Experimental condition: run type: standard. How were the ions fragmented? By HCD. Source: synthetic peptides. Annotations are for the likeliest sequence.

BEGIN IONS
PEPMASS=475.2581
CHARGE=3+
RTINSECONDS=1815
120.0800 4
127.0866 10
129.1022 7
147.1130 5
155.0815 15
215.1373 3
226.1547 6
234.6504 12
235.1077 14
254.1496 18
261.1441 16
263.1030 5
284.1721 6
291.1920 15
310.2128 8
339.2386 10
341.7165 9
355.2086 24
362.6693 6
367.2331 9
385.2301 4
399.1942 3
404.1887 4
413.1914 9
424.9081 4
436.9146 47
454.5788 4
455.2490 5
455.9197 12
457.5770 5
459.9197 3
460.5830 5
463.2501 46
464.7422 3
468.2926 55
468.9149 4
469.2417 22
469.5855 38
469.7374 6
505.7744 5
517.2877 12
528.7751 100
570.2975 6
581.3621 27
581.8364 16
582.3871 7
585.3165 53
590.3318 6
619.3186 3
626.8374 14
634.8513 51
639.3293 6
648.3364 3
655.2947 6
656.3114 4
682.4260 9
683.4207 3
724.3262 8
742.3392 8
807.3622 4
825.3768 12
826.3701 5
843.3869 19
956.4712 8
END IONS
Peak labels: 147.1130 is y1 +K, 284.1721 is y2 +H, 355.2086 is y3 +A, 468.2926 is y4 +I, 234.6504 is y4++, 291.1920 is y5++ +L, 682.4260 is y6 +T, 341.7165 is y6++, 385.2301 is y7++ +S, 517.2877 is y9++ +YT, 436.9146 is y11+++ +FK, 263.1030 is b2 +DF, 742.3392 is b6, 843.3869 is b7 +T, 956.4712 is b8 +L, 639.3293 is b11++ +IAH, 129.1022 is y1-H2O, 724.3262 is b6-H2O, 362.6693 is b6-H2O++, 825.3768 is b7-H2O, 826.3701 is b7-NH3, 413.1914 is b7-H2O++, 469.7374 is b8-H2O++, 235.1077 is a2, 469.5855 is precursor-NH3+++, 120.0800 is immonium F
Potential peptides:
- DFKYTSTLIAHK: very strong
Mass error: +1.2 ppm
Share of listed intensity explained: 40%
Bond coverage: 10 of 11
Precursor neutral mass: 1422.752 Da
Residues the ladder does not order: Y4-T5